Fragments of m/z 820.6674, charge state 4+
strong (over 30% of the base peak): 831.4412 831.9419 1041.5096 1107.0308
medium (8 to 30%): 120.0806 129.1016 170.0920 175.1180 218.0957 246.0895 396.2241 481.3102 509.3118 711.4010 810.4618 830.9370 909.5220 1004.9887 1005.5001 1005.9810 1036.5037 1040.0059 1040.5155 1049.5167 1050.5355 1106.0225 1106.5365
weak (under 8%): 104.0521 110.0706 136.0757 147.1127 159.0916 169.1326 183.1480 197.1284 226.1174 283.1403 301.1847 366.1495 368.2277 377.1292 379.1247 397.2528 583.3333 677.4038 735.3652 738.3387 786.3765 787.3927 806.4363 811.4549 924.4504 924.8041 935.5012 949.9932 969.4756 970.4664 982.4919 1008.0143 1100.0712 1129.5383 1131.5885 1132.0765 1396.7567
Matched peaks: 810.4618: y6, 509.3118: b5, 1050.5355: y18++, 396.2241: b4, 481.3102: a5, 909.5220: y7, 129.1016: y1-H2O, 711.4010: y5, 1036.5037: b19++, 1049.5167: b10, 583.3333: y4, 924.4504: y24+++, 397.2528: y3, 104.0521: Imm-M, 935.5012: b9, 110.0706: Imm-H, 368.2277: a4, 1396.7567: y12, 283.1403: internal-PQG, 806.4363: b8, 183.1480: a2, 1129.5383: b21++, 677.4038: b7, 147.1127: y1, 159.0916: Imm-W, 949.9932: y16++
Plausible peptides:
  LPQGLPAEENMSNTC(cam)LKSTGELVVQWHLK | 99%
Molecular formula: C143H231N39O45S2
Calculated monoisotopic mass: 3278.6428 Da
Mass error: -0.7 ppm
Explained intensity: 29%
Measured neutral mass: 3278.640 Da
Residues whose order the peaks leave open: L1-G4, P6-A7, S12-N13, T14-K17, S18-T19, G20-E21, H27-L28

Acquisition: Sample details: run type: standard. The fragments were produced by HCD. Source: synthetic peptides.